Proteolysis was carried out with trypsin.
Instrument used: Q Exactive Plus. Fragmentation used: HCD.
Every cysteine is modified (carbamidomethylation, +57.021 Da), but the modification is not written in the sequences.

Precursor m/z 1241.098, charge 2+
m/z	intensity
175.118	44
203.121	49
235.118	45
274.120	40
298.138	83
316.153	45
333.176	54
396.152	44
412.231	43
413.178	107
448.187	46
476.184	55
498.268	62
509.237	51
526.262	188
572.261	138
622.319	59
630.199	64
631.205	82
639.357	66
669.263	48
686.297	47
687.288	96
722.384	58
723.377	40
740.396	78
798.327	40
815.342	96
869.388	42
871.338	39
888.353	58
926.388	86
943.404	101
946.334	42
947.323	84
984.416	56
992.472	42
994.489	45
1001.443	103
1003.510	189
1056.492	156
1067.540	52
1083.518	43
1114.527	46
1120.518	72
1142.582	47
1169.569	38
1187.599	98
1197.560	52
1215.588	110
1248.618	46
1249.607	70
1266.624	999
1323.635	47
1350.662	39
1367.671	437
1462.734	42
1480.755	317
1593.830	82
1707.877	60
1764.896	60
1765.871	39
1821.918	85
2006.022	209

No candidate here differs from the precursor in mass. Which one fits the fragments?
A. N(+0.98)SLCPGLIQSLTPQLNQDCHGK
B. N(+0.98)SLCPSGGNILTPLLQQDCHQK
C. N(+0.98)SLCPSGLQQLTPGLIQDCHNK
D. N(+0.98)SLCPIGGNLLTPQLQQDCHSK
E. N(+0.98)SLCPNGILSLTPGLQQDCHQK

Best fit: B
Ion types: b and y; matched: 5 for A, 23 for B, 7 for C, 6 for D and 11 for E.

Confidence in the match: fairly confident, 95%
Peaks accounted for:
mz,ion
274.120,LC internal
298.138,b3-H2O
316.153,b3
412.231,y3
413.178,PSGGN internal
448.187,a4
476.184,b4
526.262,PSGGNI internal
572.261,y4
687.288,y5
798.327,y6-NH3
815.342,y6
871.338,b9-NH3
888.353,b9
926.388,y7-NH3
943.404,y7
984.416,b10-NH3
994.489,y18-H2O++
1001.443,b10
1003.510,y18++
1056.492,y8
1083.518,y19++
1114.527,b11
1169.569,y9
1197.560,b12-H2O
1215.588,b12
1248.618,y10-H2O
1249.607,y10-NH3
1266.624,y10
1350.662,y11-NH3
1367.671,y11
1462.734,y12-H2O
1480.755,y12
1593.830,y13
1707.877,y14
1764.896,y15
1821.918,y16
2006.022,y18